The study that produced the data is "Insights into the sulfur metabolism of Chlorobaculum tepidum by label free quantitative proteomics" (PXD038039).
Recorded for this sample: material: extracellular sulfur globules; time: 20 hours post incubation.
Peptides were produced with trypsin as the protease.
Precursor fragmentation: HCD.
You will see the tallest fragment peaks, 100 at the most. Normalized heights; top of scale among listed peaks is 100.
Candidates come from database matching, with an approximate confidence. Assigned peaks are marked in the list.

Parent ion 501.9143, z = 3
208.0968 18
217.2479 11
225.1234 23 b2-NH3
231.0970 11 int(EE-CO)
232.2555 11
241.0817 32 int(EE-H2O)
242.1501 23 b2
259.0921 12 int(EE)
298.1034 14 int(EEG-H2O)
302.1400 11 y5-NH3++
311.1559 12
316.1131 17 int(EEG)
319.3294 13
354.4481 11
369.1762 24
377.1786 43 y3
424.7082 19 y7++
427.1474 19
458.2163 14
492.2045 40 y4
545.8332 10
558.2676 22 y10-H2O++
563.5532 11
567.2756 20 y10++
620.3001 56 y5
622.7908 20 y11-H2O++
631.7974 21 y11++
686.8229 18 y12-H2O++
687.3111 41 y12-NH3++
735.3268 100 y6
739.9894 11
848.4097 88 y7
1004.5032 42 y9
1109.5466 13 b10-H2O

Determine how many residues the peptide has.
13 residues long.

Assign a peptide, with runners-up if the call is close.
LQEEGVIDKDSDR [very high, 99%]

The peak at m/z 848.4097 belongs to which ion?
The signal at m/z 848.4097 corresponds to y7, namely the last 7 residues (IDKDSDR), charge 1+.

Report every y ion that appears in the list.
y3, y4, y5, y6, y7, y9, y10 and y11.

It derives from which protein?
Ribonuclease R (rnr, Q8KF23), residues 19 to 31.